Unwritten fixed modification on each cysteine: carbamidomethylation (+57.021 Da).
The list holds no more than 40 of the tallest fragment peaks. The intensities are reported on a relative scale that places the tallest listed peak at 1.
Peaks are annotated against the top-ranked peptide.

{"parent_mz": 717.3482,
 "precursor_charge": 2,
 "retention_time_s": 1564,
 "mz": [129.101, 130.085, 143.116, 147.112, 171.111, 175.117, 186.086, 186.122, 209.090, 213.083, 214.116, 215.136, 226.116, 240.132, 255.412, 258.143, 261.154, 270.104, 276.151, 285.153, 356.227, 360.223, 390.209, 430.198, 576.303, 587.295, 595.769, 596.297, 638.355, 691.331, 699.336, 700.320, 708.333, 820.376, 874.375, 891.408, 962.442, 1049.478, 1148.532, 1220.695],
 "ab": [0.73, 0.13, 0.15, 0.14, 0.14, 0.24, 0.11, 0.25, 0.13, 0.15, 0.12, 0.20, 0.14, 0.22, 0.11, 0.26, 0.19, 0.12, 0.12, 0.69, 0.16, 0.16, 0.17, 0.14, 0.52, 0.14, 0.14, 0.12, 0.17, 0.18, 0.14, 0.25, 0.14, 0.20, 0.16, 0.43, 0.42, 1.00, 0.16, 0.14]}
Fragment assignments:
143.116	a2
171.111	b2
175.117	y1
186.086	internal AN
186.122	internal NV-CO
214.116	internal NV
240.132	internal VSA-H2O
258.143	internal VSA
285.153	b3
390.209	y3
576.303	y5
596.297	b7-NH3
691.331	y6
708.333	precursor-NH3^2
820.376	y7
874.375	y8-NH3
891.408	y8
962.442	y9
1049.478	y10
1148.532	y11
Top hit: VANVSAAEDSVSQR as its M+1 isotope
Match probability: 90%
Share of listed intensity explained: 61%
Bonds covered: 10 of 13
Taxon: Homo sapiens
Order taken from the database: V1-A2, S10-V11, S12-Q13

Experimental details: The sample under study is from Homo sapiens. Protease for the digest: trypsin. Dissociation method: HCD.